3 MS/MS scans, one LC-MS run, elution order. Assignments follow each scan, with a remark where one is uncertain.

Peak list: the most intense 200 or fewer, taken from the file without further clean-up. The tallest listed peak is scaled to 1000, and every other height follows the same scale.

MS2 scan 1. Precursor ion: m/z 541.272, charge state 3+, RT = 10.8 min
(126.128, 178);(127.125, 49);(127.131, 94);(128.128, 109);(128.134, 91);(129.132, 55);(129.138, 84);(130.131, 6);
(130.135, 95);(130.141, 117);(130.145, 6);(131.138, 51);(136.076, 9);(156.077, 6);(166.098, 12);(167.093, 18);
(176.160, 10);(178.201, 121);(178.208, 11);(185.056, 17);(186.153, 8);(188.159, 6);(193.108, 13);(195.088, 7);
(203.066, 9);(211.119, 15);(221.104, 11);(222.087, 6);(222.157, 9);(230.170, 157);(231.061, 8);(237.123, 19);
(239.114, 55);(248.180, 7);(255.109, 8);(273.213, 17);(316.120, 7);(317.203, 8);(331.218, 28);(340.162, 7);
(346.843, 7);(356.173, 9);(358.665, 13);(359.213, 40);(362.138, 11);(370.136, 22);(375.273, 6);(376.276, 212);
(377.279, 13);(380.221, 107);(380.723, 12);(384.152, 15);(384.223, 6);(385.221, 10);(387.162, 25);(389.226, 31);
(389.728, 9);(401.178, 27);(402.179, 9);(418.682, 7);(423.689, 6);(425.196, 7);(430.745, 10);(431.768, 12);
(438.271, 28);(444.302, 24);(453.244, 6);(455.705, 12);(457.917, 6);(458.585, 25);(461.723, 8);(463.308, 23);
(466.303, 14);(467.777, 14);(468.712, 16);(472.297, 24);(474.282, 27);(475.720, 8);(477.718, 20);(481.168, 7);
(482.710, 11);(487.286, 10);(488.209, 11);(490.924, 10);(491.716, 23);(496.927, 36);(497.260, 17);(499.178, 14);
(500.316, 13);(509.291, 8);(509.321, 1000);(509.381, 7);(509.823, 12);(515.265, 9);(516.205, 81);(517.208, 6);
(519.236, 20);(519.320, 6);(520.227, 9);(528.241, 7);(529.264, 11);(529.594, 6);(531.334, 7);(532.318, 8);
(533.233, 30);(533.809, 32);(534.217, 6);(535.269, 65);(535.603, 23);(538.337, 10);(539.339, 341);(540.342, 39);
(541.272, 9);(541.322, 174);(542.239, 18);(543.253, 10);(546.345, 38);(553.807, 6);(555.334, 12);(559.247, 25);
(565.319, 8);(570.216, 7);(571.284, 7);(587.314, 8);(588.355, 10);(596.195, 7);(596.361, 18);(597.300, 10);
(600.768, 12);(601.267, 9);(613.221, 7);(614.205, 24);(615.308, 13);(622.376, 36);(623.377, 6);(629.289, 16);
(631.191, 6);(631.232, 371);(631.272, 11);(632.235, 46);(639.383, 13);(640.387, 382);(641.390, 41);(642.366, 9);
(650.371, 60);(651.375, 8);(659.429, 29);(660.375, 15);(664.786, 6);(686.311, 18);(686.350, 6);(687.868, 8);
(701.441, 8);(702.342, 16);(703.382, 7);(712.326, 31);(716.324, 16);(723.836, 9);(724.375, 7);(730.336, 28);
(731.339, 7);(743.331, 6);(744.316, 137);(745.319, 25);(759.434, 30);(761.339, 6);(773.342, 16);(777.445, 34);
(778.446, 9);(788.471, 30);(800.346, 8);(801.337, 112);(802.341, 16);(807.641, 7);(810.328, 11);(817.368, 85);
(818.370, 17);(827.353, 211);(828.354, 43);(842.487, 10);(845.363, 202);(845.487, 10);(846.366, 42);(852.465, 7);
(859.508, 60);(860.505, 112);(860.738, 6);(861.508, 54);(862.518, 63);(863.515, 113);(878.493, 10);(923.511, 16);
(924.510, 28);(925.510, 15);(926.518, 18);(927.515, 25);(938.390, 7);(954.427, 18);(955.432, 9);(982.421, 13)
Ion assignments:
126.13 reporter ion
127.13 reporter ion
127.13 reporter ion
128.13 reporter ion
128.13 reporter ion
129.13 reporter ion
129.14 reporter ion
130.13 reporter ion
130.14 reporter ion
130.14 reporter ion
130.15 reporter ion
131.14 reporter ion
136.08 imm(Y)
203.07 a_2
211.12 TH-CO internal
221.10 TH-H2O internal
230.17 tag ion
231.06 b_2
239.11 TH internal
316.12 b_5(2+)
340.16 THT internal
370.14 b_3-NH3
376.28 y_1
377.28 y_1 M+1
380.22 y_4-H2O(2+)
380.72 y_4-H2O(2+) M+1
387.16 b_3
389.23 y_4(2+)
389.73 y_4(2+) M+1
401.18 DRE internal
402.18 HTY internal
430.75 y_5-H2O(2+)
453.24 ITHT internal
482.71 b_8-H2O(2+)
487.29 y_6-H2O(2+)
488.21 a_4
491.72 b_8(2+)
499.18 b_4-NH3
516.21 b_4
517.21 b_4 M+1
533.23 b_9-H2O(2+)
535.27 prec-H2O(3+)
535.60 prec-H2O(3+) M+1
539.34 y_2
540.34 y_2 M+1
541.27 prec(3+)
553.81 y_7(2+)
613.22 b_5-H2O
614.21 b_5-NH3
622.38 y_3-H2O
623.38 y_3-H2O M+1
631.23 b_5
632.24 b_5 M+1
640.39 y_3
641.39 y_3 M+1
687.87 y_9-NH3(2+)
716.32 a_6
744.32 b_6
745.32 b_6 M+1
759.43 y_4-H2O
777.45 y_4
778.45 y_4 M+1
817.37 a_7
818.37 a_7 M+1
827.35 b_7-H2O
828.35 b_7-H2O M+1
845.36 b_7
846.37 b_7 M+1
878.49 y_5
954.43 a_8
955.43 a_8 M+1
982.42 b_8
Sequences that fit:
- DDREDITHTYK(+229.16) (0.99)
Elemental formula: C66[13C]4H109N18[15N]O25
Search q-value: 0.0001

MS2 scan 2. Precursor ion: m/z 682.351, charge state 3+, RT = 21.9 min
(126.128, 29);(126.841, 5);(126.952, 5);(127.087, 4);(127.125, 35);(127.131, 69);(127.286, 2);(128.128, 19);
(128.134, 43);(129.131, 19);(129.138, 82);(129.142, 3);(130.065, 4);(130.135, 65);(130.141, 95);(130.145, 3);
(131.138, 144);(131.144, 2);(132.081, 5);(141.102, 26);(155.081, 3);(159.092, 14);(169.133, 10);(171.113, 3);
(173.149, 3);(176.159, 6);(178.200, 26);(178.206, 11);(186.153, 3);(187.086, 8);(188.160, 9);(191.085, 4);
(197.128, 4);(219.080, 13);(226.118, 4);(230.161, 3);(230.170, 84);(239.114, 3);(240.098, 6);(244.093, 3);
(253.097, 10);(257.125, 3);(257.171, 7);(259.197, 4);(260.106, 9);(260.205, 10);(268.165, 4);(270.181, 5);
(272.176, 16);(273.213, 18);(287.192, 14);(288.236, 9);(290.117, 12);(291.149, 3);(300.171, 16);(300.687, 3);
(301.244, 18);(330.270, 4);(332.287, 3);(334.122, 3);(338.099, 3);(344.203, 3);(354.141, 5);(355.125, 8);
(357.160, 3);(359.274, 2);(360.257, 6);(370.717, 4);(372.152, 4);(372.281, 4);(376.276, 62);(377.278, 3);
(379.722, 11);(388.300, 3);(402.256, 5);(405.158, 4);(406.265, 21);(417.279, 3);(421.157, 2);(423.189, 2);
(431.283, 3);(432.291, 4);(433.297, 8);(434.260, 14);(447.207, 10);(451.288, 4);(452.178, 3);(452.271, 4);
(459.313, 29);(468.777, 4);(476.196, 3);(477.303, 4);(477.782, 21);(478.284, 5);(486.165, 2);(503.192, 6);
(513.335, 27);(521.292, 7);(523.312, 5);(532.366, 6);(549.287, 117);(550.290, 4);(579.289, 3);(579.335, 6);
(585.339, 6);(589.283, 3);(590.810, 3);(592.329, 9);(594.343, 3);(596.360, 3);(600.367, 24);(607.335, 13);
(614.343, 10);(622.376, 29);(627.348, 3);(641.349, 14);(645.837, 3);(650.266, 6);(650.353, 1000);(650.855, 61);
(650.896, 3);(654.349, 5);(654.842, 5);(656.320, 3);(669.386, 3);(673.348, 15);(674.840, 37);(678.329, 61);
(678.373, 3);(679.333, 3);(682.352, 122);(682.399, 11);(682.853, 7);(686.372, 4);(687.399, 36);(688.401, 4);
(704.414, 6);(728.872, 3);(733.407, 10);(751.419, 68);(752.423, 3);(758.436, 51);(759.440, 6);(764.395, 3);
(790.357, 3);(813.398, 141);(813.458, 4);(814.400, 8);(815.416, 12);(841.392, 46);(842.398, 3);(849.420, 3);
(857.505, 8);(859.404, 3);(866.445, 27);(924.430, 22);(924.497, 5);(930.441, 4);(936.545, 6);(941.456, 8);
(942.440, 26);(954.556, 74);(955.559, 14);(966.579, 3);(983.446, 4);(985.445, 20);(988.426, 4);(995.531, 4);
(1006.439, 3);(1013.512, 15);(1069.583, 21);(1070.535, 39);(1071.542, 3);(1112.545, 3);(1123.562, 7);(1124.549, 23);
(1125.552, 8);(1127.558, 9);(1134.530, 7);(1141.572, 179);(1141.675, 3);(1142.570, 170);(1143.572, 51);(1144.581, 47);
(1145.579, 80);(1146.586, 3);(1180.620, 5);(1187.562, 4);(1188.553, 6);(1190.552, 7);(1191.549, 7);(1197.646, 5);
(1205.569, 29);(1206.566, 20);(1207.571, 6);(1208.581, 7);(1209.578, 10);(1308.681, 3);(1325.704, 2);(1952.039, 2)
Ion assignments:
126.13 reporter ion
127.13 reporter ion
127.13 reporter ion
128.13 reporter ion
128.13 reporter ion
129.13 reporter ion
129.14 reporter ion
129.14 reporter ion
130.14 reporter ion
130.14 reporter ion
130.15 reporter ion
131.14 reporter ion
131.14 reporter ion
159.09 imm(W)
230.17 tag ion
257.17 y_2(2+)
272.18 a_2
300.17 b_2
300.69 y_3(2+)
344.20 y_4(2+)
370.72 y_5-H2O(2+)
376.28 y_1
377.28 y_1 M+1
379.72 y_5(2+)
447.21 b_3
468.78 y_7-H2O(2+)
477.78 y_7(2+)
478.28 y_7(2+) M+1
513.34 y_2
589.28 b_5
590.81 y_9-NH3(2+)
600.37 y_3
654.35 y_10-H2O(2+)
654.84 y_10-NH3(2+)
656.32 b_6-CH4SO
669.39 y_4-H2O
687.40 y_4
688.40 y_4 M+1
728.87 y_11(2+)
758.44 y_5
759.44 y_5 M+1
764.40 y_12(2+)
857.51 y_6
936.55 y_7-H2O
954.56 y_7
955.56 y_7 M+1
1069.58 y_8
1180.62 y_9-NH3
1197.65 y_9
1308.68 y_10-NH3
1325.70 y_10
Sequences that fit:
- LWM(+15.99)AAMQQDPVASSHK(+229.16) (0.50)
- LWMAAM(+15.99)QQDPVASSHK(+229.16) (0.35)

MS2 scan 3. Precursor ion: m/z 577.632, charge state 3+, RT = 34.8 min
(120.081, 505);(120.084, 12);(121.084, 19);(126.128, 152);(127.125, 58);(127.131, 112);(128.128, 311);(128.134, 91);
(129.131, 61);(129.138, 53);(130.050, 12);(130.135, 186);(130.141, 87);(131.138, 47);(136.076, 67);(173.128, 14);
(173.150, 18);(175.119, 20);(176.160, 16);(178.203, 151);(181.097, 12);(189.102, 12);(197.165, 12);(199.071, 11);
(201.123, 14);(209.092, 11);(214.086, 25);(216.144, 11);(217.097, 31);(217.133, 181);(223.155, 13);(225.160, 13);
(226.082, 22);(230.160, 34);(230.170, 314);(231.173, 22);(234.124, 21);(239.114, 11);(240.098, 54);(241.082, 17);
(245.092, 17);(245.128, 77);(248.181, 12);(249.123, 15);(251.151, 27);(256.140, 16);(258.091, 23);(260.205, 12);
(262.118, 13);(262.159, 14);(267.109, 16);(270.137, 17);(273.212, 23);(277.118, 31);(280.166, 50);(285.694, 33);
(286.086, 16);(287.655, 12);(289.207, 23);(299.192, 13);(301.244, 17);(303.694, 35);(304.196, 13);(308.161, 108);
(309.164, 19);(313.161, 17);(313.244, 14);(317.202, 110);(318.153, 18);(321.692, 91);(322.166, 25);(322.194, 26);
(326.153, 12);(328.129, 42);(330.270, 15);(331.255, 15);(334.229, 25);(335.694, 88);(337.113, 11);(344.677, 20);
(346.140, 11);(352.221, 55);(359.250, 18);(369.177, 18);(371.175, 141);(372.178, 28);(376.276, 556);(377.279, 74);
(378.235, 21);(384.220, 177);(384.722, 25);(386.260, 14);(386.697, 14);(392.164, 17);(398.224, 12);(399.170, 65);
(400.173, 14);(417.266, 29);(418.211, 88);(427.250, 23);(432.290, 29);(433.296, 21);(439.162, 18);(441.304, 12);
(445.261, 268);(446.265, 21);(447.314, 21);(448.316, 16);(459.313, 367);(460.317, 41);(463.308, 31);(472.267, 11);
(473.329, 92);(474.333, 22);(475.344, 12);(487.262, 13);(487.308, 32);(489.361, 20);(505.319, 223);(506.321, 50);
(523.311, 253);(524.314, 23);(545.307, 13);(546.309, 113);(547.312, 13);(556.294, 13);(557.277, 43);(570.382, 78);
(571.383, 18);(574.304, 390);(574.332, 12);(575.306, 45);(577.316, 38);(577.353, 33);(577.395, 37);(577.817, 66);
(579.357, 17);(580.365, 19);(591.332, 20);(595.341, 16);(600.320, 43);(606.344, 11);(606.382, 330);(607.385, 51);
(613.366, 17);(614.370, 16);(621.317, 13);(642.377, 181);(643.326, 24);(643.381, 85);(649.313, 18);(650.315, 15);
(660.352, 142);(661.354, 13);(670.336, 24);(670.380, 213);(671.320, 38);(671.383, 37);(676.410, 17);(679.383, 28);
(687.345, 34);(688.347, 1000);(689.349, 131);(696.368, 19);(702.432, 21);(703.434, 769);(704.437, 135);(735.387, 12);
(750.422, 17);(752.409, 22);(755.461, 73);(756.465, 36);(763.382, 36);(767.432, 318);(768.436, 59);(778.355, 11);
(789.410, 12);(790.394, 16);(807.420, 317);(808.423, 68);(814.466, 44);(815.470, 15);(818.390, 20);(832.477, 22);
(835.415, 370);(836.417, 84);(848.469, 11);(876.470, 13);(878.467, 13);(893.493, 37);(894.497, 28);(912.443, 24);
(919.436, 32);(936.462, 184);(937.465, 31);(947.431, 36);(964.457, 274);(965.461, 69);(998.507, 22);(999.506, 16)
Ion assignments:
120.08 imm(F)
121.08 imm(F) M+1
126.13 reporter ion
127.13 reporter ion
127.13 reporter ion
128.13 reporter ion
128.13 reporter ion
129.13 reporter ion
129.14 reporter ion
130.14 reporter ion
130.14 reporter ion
131.14 reporter ion
217.13 PF-CO internal
230.16 y_2-CH4SO(2+)
230.17 tag ion
231.17 tag ion M+1
234.12 NF-CO internal
245.13 PF internal
249.12 FE-CO internal
262.12 NF internal
262.16 y_2(2+)
277.12 FE internal
289.21 a_1
303.69 y_3-CH4SO(2+)
304.20 y_3-CH4SO(2+) M+1
317.20 b_1
335.69 y_3(2+)
352.22 y_4-CH4SO(2+)
359.25 y_1-NH3
376.28 y_1
377.28 y_1 M+1
384.22 y_4(2+)
384.72 y_4(2+) M+1
392.16 PFM(+15.99) internal
417.27 a_2
427.25 b_2-H2O
445.26 b_2
446.27 b_2 M+1
459.31 y_2-CH4SO
460.32 y_2-CH4SO M+1
523.31 y_2
524.31 y_2 M+1
546.31 a_3
547.31 a_3 M+1
556.29 b_3-H2O
557.28 b_3-NH3
574.30 b_3
575.31 b_3 M+1
606.38 y_3-CH4SO
607.39 y_3-CH4SO M+1
660.35 a_4
661.35 a_4 M+1
670.34 b_4-H2O
670.38 y_3
671.32 b_4-NH3
671.38 y_3 M+1
688.35 b_4
689.35 b_4 M+1
703.43 y_4-CH4SO
704.44 y_4-CH4SO M+1
767.43 y_4
768.44 y_4 M+1
807.42 a_5
808.42 a_5 M+1
818.39 b_5-NH3
832.48 y_5-CH4SO
835.42 b_5
836.42 b_5 M+1
878.47 y_5-H2O
936.46 a_6
937.47 a_6 M+1
947.43 b_6-NH3
964.46 b_6
965.46 b_6 M+1
Sequences that fit:
- (+229.16)-SQENFEPFM(+15.99)K(+229.16) (0.99)
Elemental formula: C72[13C]8H121N15[15N]2O23S
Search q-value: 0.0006
Termini: one end was not made by the enzyme

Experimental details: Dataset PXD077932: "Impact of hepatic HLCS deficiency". Derived from Mus musculus. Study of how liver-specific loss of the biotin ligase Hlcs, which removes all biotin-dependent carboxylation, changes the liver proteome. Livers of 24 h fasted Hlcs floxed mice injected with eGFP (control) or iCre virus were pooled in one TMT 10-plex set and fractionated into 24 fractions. Sample details: run type: fraction series; material: liver; genotype: Hlcs floxed; time: 24 h fasted; tmt mix: eGFP-injected control and iCre-injected Hlcs liver knockout; fraction: 1. The protease used was trypsin. Fragmentation: HCD; instrument: Orbitrap Fusion Lumos.